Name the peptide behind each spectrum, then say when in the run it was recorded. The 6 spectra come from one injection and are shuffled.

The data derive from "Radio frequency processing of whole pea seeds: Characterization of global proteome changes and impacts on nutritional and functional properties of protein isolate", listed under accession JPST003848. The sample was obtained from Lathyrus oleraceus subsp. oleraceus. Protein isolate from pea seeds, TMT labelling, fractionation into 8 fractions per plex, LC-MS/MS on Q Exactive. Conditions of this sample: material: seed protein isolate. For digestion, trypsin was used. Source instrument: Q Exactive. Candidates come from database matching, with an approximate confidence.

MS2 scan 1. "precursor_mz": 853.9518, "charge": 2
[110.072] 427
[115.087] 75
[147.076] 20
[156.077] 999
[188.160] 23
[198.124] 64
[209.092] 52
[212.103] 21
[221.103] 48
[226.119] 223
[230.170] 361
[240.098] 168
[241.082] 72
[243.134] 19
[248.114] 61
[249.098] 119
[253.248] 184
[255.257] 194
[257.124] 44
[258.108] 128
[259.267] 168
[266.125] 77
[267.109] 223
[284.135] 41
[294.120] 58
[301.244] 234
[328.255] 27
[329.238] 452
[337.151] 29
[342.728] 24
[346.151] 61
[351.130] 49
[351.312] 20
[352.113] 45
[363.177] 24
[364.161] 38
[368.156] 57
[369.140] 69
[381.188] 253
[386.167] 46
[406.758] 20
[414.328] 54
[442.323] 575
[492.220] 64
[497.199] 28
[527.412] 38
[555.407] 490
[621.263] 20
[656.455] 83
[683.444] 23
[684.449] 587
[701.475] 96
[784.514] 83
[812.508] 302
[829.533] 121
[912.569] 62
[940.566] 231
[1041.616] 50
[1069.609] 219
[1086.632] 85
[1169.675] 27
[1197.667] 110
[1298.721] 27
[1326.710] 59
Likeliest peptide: [TMT6plex]-VLLEQQEQEPQH (high)
Peak annotations: Imm-H (110.072); y1 (156.077); int PQ-CO (198.124); int PQ (226.119); cleaved tag (230.170); int EQ-H2O (240.098); int LE (243.134); int QQ (257.124); int EQ (258.108); y2-H2O (266.125); y2-NH3 (267.109); y2 (284.135); a1 (301.244); b1 (329.238); y3-H2O (363.177); y3-NH3 (364.161); int EQQ-H2O (368.156); y3 (381.188); int EQQ (386.167); a2 (414.328); b2 (442.323); y4-H2O (492.220); a3 (527.412); b3 (555.407); y5-NH3 (621.263); a4 (656.455); b4 (684.449); a5 (784.514); b5 (812.508); a6 (912.569); b6 (940.566); a7 (1041.616); b7 (1069.609); a8 (1169.675); b8 (1197.667); a9 (1298.721); b9 (1326.710)
Elution time: 42.7 minutes

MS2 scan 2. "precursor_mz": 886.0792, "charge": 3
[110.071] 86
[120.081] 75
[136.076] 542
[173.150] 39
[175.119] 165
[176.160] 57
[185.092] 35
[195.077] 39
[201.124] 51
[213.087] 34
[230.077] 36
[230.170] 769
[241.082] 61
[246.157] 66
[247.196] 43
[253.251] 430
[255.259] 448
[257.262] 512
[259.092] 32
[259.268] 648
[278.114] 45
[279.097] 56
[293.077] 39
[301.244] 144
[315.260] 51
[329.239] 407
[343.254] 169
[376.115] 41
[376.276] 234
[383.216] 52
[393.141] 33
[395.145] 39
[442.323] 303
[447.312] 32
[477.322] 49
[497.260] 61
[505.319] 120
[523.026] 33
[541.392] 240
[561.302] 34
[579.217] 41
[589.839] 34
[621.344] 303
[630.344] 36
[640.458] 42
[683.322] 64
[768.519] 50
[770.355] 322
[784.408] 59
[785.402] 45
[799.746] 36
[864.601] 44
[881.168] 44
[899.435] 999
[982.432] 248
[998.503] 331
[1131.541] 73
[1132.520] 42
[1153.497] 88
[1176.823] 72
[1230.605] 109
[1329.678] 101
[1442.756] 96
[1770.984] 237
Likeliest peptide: [TMT6plex]-IYDYDVYNDLGNPDSGENHAR (high)
Peak annotations: Imm-H (110.071); Imm-Y (136.076); y1 (175.119); cleaved tag (230.170); y2 (246.157); a1 (315.260); b1 (343.254); y3 (383.216); int YND (393.141); y4 (497.260); b3 (621.344); y6 (683.322); y7 (770.355); b4 (784.408); b5 (899.435); y9 (982.432); b6 (998.503); y11 (1153.497)
Elution time: 55.1 minutes

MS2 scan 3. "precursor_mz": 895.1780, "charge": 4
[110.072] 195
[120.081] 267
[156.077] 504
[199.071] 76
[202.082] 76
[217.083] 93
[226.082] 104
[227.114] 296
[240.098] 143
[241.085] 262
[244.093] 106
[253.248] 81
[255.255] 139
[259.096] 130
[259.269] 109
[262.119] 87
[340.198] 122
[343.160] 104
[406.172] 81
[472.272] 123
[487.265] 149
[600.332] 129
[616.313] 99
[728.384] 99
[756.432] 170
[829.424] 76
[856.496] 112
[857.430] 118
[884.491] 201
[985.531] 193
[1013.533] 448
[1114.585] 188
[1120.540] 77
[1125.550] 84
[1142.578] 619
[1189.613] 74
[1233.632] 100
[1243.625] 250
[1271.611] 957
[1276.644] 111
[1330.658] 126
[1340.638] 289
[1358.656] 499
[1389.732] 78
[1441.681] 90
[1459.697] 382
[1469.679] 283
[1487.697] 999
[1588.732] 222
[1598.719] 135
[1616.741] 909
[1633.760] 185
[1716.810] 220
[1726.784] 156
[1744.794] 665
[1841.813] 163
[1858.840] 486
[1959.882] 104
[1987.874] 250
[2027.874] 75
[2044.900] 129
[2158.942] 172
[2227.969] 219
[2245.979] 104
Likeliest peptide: [TMT6plex]-RGGQQQEEESEEQNEGNSVLSGFNVEFLAH (fairly high)
Peak annotations: Imm-H (110.072); Imm-F (120.081); y1 (156.077); int ES-H2O (199.071); int NS (202.082); int ES (217.083); int NE-H2O (226.082); y2 (227.114); int NE (244.093); int FN (262.119); y3 (340.198); int NVE (343.160); int SGFN (406.172); y4 (487.265); y5 (616.313); b5 (756.432); y7 (829.424); a6 (856.496); b6 (884.491); b7 (1013.533); a8 (1114.585); y10 (1120.540); b8-NH3 (1125.550); b8 (1142.578); y11 (1233.632); a9 (1243.625); b9 (1271.611); a10 (1330.658); b10-H2O (1340.638); b10 (1358.656); a11 (1459.697); b11-H2O (1469.679); b11 (1487.697); a12 (1588.732); b12-H2O (1598.719); b12 (1616.741); a13 (1716.810); b13-H2O (1726.784); b13 (1744.794); b14-NH3 (1841.813); b14 (1858.840); a15 (1959.882); b15 (1987.874); b16-NH3 (2027.874); b16 (2044.900); b17 (2158.942); b18-H2O (2227.969); b18 (2245.979)
Elution time: 66.4 minutes

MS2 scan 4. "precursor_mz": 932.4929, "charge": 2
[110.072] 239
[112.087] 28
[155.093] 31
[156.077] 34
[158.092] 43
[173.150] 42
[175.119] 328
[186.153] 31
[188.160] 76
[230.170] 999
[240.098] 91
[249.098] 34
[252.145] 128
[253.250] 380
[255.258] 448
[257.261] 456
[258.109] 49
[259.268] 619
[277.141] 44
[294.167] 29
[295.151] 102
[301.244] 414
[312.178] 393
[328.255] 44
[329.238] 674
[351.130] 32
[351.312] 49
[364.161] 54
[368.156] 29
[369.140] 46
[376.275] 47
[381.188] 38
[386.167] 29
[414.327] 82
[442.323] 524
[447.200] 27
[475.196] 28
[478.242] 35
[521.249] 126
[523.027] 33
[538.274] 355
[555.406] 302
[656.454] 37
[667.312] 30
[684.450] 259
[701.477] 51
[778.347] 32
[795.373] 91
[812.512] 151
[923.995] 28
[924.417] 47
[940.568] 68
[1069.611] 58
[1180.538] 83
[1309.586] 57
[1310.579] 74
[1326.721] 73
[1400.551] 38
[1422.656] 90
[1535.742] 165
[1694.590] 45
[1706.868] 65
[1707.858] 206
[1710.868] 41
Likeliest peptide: [TMT6plex]-VLLEQQEQEPQ[Deamidated]HR (high)
Peak annotations: Imm-H (110.072); Imm-R-NH3 (112.087); y1-NH3 (158.092); y1 (175.119); cleaved tag (230.170); int EQ-H2O (240.098); int EQ (258.109); y2-H2O (294.167); y2-NH3 (295.151); a1 (301.244); y2 (312.178); b1 (329.238); int PQ[Deamidated]H (364.161); int EQQ-H2O (368.156); int EQQ (386.167); a2 (414.327); b2 (442.323); y4-NH3 (521.249); y4 (538.274); b3 (555.406); a4 (656.454); y5 (667.312); b4 (684.450); y6-NH3 (778.347); y6 (795.373); b5 (812.512); y7 (924.417); b6 (940.568); b7 (1069.611); y9 (1180.538); y10 (1309.586); y10+i (1310.579); b9 (1326.721); y11 (1422.656); y12 (1535.742)
Elution time: 35.5 minutes

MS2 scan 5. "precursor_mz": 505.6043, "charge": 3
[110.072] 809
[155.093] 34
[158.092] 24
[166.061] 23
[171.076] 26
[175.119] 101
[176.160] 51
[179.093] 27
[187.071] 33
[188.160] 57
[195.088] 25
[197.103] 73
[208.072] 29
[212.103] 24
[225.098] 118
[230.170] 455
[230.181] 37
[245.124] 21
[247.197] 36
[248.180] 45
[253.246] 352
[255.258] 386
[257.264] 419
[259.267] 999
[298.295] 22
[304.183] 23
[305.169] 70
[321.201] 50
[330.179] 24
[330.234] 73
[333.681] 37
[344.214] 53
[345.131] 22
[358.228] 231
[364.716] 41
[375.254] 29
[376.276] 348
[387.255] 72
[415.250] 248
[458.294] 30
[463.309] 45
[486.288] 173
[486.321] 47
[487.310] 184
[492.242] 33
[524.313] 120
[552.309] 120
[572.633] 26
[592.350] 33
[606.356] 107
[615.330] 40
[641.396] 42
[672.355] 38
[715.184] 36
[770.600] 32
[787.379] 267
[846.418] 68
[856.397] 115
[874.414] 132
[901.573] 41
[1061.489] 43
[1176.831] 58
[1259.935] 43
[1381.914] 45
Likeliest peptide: [TMT6plex]-QQQ[Deamidated]GDSHQK[TMT6plex] (high)
Peak annotations: Imm-H (110.072); cleaved tag (230.170); y3²⁺ (321.201); a1 (330.234); b1 (358.228); y4²⁺ (364.716); y1 (376.276); a2 (458.294); b2 (486.288); y2-H2O (486.321); y2-NH3 (487.310); b3 (615.330); y3 (641.396); b4 (672.355); b5 (787.379); a6 (846.418); b6-H2O (856.397); b6 (874.414)
Elution time: 4.0 minutes

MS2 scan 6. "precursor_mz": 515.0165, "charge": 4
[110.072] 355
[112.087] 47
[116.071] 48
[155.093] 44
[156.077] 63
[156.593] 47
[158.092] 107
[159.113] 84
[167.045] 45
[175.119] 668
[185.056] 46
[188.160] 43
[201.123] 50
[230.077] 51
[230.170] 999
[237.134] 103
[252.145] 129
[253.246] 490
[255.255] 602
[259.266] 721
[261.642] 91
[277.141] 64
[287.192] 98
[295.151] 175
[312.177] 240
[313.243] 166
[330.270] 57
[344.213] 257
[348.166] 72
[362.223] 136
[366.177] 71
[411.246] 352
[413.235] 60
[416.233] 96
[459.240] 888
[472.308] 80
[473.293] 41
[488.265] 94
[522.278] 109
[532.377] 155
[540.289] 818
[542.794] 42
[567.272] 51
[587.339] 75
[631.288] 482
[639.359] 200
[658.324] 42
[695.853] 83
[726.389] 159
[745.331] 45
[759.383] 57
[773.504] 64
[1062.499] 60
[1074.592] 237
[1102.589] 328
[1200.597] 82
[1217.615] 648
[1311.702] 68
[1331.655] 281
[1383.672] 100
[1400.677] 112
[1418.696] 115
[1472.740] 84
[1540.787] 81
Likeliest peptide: [TMT6plex]-GGDGDNK[TMT6plex]DNSVEVHR (high)
Peak annotations: Imm-H (110.072); Imm-R-NH3 (112.087); y2²⁺ (156.593); y1-NH3 (158.092); y1 (175.119); int DN (230.077); cleaved tag (230.170); int VH (237.134); y4-H2O²⁺ (261.642); b1 (287.192); y2-NH3 (295.151); y2 (312.177); b2 (344.213); int EVH-H2O (348.166); int EVH (366.177); y3 (411.246); b3 (459.240); int NK[TMT6plex] (472.308); int K[TMT6plex]D (473.293); y4-H2O (522.278); y4 (540.289); b7-H2O²⁺ (542.794); int DNK[TMT6plex] (587.339); b5 (631.288); y5 (639.359); y6 (726.389); b6 (745.331); b11²⁺ (759.383); a7 (1074.592); b7 (1102.589); b8-NH3 (1200.597); b8 (1217.615); b9 (1331.655); b10-H2O (1400.677); b10 (1418.696)
Elution time: 22.7 minutes